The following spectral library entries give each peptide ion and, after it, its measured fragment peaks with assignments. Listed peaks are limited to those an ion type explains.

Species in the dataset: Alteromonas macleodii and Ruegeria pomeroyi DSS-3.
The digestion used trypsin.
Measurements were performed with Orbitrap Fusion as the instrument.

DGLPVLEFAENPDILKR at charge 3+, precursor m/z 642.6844
1444.766[171] = y12+
1202.652[420] = y10+
1055.576[439] = y9+
984.545[205] = y8+
855.509[201] = y7+
820.952[208] = y14++
741.464[953] = y6+
666.356[135] = y11++
601.827[219] = y10++
586.327[148] = int PVLEF
529.381[190] = y4+
439.254[388] = int PVLE
371.236[434] = y6++
310.213[385] = int LPV
286.142[198] = b3+
268.165[136] = int GLP
258.144[240] = a3+
175.119[999] = y1+
173.056[141] = b2+
Confidence: near certain, 99%